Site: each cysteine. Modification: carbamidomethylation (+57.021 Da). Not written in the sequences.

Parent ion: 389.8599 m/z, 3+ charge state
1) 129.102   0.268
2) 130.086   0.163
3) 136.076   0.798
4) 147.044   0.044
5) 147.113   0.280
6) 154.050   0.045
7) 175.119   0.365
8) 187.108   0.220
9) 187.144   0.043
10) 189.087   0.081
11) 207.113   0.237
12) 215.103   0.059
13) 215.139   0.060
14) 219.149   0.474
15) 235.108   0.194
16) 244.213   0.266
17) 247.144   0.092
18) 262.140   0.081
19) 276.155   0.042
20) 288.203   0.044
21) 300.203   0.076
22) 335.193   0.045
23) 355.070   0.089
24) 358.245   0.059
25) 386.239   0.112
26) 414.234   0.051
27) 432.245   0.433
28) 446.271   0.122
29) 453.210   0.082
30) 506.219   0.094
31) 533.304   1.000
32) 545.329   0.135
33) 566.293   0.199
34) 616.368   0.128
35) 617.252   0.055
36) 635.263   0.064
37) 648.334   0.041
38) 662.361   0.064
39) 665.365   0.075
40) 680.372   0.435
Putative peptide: KGSIFEDTDR, 0.90
Modified residues: none
Formula: C49H78N14O19
Error: +0.9 ppm
Share of listed intensity explained: 24%
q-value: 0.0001
From protein: Gelsolin repeat protein, putative (EHI_009570, C4LZ32)
Location: 143-152
Species: Entamoeba histolytica
Neutral mass: 1166.558 Da
Annotated peaks:
y_1: 175.12
a_4: 358.25
b_4: 386.24
y_4: 506.22
b_5: 533.30
y_5-18: 617.25
y_5: 635.26

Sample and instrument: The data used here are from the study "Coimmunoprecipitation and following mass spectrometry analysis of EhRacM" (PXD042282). The sample is from Entamoeba histolytica HM-1:IMSS. Sample details: strain: HM-1:IMSS; material: trophozoites; genotype: HA-EhRacM overexpression; treatment: DSP crosslinking; medium: BIS medium; extract: anti-HA co-immunoprecipitation eluate. Proteolysis was carried out with trypsin. Run on Orbitrap Fusion Lumos.